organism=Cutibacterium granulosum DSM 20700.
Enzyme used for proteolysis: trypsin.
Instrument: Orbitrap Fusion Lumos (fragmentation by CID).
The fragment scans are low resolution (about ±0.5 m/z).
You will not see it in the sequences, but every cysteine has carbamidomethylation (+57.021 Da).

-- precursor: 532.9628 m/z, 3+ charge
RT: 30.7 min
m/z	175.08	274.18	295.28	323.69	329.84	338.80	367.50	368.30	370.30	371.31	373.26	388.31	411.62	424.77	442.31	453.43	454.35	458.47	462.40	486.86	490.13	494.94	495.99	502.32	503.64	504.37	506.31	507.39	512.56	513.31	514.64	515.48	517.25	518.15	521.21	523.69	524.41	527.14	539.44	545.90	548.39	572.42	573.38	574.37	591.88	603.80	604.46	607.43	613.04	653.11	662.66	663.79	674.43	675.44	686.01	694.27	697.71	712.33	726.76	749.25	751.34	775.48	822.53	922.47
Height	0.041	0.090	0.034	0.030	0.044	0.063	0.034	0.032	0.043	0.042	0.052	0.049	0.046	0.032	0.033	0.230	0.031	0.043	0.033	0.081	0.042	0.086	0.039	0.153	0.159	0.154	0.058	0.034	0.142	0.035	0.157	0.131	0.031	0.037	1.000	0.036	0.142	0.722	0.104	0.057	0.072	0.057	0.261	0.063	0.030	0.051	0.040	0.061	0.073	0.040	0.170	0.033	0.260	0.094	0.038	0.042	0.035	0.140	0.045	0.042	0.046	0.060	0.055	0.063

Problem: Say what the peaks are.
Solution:
y(1)	175.08
y(2)	274.18
y(3)	373.26
y(4)	502.32
y(5)	573.38
y(6)	674.43
y(7)	775.48
b(5)	506.31
b(6)	607.43
b(9)	822.53
b(10)^2+	462.40
b(11)^2+	512.56
b(12)^2+	548.39
b(13)^2+	613.04
b(14)^2+	662.66
b(15)^2+	712.33
y(10)-H2O^2+	486.86
b(10)-H2O^2+	453.43
b(12)-H2O^2+	539.44
parent-H2O^3+	527.14
y(5) 13C	574.37
y(6) 13C	675.44

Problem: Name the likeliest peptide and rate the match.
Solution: HAIALTGGTTTAEVVR
Match confidence: 99%